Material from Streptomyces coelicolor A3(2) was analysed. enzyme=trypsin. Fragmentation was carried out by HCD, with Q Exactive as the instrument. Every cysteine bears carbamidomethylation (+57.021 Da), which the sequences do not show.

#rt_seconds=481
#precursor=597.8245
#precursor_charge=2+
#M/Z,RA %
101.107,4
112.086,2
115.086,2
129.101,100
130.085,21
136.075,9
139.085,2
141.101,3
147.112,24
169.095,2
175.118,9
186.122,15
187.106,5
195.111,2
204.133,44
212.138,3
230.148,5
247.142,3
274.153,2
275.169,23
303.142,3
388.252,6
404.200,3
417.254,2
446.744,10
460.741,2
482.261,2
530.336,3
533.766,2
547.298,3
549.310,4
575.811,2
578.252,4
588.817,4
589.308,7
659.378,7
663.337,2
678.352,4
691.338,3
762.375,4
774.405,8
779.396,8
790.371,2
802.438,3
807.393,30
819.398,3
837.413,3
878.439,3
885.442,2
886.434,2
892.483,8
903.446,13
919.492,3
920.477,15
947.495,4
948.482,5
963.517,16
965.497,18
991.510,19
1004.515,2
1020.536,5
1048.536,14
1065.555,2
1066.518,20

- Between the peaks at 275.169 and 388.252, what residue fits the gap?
  The gap amounts to 113.083; the matching residue is leucine or isoleucine (L/I) at residue mass 113.084.

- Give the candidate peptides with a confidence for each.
  TKYREEIAGK - firm, 99%

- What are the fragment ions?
  147.112  y1
204.133  y2
275.169  y3
388.252  y4
802.438  y7
965.497  y8
547.298  y9²⁺
230.148  b2
549.310  b4
678.352  b5
807.393  b6
404.200  b6²⁺
920.477  b7
460.741  b7²⁺
991.510  b8
1048.536  b9
129.101  y1-H2O
130.085  y1-NH3
186.122  y2-H2O
187.106  y2-NH3
947.495  y8-H2O
212.138  b2-H2O
790.371  b6-NH3
903.446  b7-NH3
779.396  a6
892.483  a7
963.517  a8
1020.536  a9
588.817  precursor-H2O²⁺
589.308  precursor-NH3²⁺
578.252  YREE internal
101.107  immonium K
112.086  immonium R-NH3
136.075  immonium Y
Another precursor seems to contribute: KYEDEINKR (2+, m/z 597.81): y1 175.118, y3 417.254, y4 530.336, y5 659.378, y6 774.405